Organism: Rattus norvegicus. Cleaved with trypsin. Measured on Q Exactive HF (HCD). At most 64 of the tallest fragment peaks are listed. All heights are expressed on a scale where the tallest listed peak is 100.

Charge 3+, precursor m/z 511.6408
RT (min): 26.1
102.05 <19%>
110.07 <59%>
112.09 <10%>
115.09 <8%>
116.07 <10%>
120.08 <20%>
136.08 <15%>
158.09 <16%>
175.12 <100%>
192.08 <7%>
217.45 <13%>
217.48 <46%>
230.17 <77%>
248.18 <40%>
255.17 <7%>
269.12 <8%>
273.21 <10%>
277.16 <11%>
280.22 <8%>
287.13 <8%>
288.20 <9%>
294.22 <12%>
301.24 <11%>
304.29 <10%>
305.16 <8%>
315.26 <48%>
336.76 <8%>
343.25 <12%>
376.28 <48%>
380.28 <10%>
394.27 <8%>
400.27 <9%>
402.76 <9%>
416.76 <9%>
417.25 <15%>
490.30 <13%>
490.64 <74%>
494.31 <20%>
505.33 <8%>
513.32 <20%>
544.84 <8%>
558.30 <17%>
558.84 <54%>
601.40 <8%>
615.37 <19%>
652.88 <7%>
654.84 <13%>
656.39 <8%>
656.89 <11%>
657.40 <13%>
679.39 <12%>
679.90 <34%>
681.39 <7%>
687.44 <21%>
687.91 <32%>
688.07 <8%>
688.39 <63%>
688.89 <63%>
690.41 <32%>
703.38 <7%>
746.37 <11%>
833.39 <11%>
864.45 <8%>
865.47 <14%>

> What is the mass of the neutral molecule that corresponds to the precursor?
1531.901 Da. Working: subtract the proton mass 1.00728 from the m/z, then multiply by 3.

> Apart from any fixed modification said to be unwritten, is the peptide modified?
Yes. Reportable: a TMT 6/10/11-plex tag on the N-terminus and a TMT 6/10/11-plex tag on K1.

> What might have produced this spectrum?
  (+229.16)-K(+229.16)LSAEELER | 0.99

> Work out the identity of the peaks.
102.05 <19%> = immonium E
110.07 <59%> = unassigned
112.09 <10%> = immonium R-NH3
115.09 <8%> = unassigned
116.07 <10%> = unassigned
120.08 <20%> = unassigned
136.08 <15%> = unassigned
158.09 <16%> = y1-NH3
175.12 <100%> = y1
192.08 <7%> = unassigned
217.45 <13%> = unassigned
217.48 <46%> = unassigned
230.17 <77%> = intact tag
248.18 <40%> = unassigned
255.17 <7%> = unassigned
269.12 <8%> = unassigned
273.21 <10%> = unassigned
277.16 <11%> = unassigned
280.22 <8%> = unassigned
287.13 <8%> = y2-NH3
288.20 <9%> = unassigned
294.22 <12%> = b1++
301.24 <11%> = unassigned
304.29 <10%> = unassigned
305.16 <8%> = unassigned
315.26 <48%> = unassigned
336.76 <8%> = unassigned
343.25 <12%> = unassigned
376.28 <48%> = unassigned
380.28 <10%> = unassigned
394.27 <8%> = b3++
400.27 <9%> = unassigned
402.76 <9%> = unassigned
416.76 <9%> = unassigned
417.25 <15%> = y3
490.30 <13%> = unassigned
490.64 <74%> = unassigned
494.31 <20%> = b5++
505.33 <8%> = unassigned
513.32 <20%> = unassigned
544.84 <8%> = unassigned
558.30 <17%> = unassigned
558.84 <54%> = b6++
601.40 <8%> = unassigned
615.37 <19%> = b7++
652.88 <7%> = unassigned
654.84 <13%> = unassigned
656.39 <8%> = unassigned
656.89 <11%> = unassigned
657.40 <13%> = unassigned
679.39 <12%> = unassigned
679.90 <34%> = b8++
681.39 <7%> = unassigned
687.44 <21%> = unassigned
687.91 <32%> = unassigned
688.07 <8%> = unassigned
688.39 <63%> = unassigned
688.89 <63%> = unassigned
690.41 <32%> = unassigned
703.38 <7%> = unassigned
746.37 <11%> = y6
833.39 <11%> = y7
864.45 <8%> = unassigned
865.47 <14%> = unassigned

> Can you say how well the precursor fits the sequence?
Referenced to the computed m/z of 511.6398, the error is +2.0 ppm.

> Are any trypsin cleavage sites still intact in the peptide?
1 in total, after K1.

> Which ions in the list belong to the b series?
b1, b3, b5, b6, b7 and b8.

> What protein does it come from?
CWC25 spliceosome-associated protein homolog (Cwc25, A0A8I5ZK98), residues 345 to 353.